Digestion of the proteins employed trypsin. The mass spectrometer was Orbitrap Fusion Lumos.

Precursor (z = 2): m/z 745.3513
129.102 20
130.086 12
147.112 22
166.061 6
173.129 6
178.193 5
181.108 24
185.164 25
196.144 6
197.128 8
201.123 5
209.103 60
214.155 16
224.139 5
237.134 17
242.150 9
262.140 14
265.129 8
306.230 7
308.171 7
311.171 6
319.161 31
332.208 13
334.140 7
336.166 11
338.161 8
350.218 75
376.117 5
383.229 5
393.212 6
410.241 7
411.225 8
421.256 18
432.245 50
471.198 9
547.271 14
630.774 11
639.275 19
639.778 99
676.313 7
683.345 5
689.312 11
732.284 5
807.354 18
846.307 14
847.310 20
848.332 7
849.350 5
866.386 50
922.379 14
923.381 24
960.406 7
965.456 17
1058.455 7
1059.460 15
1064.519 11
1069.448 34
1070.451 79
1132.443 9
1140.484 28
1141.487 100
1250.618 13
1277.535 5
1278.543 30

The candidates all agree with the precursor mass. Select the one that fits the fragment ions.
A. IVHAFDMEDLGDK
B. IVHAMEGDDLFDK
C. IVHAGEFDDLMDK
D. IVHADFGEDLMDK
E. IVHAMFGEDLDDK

Which one? A, IVHAFDMEDLGDK.

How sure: high
Ions assigned: 129.102 is y1-H2O | 130.086 is y1-NH3 | 147.112 is y1 | 185.164 is a2 | 262.140 is y2 | 308.171 is internal-VHA | 319.161 is y3 | 332.208 is b3-H2O | 334.140 is internal-AFD | 350.218 is b3 | 376.117 is internal-DME | 421.256 is b4 | 432.245 is y4 | 471.198 is internal-HAFD | 547.271 is y5 | 639.275 is y11++ | 676.313 is y6 | 683.345 is b6 | 807.354 is y7 | 922.379 is y8 | 1058.455 is b9 | 1069.448 is y9 | 1140.484 is y10 | 1277.535 is y11